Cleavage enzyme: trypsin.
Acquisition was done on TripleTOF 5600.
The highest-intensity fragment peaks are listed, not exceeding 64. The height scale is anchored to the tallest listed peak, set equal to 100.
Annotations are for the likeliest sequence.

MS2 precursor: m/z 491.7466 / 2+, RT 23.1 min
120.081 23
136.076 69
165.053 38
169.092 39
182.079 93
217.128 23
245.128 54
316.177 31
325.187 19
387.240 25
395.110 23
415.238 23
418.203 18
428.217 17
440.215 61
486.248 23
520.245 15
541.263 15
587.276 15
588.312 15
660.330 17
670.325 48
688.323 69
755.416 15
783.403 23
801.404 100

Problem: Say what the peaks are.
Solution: 801.404 [b8], 182.079 [y1], 136.076 [imm. Y], 688.323 [b7], 245.128 [b2], 120.081 [imm. F], 783.403 [b8-H2O], 325.187 [PAVG internal], 660.330 [a7], 587.276 [b6]

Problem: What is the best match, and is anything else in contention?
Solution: FPAVGDTLY [0.98]

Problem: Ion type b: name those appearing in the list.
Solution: b2, b6, b7 and b8.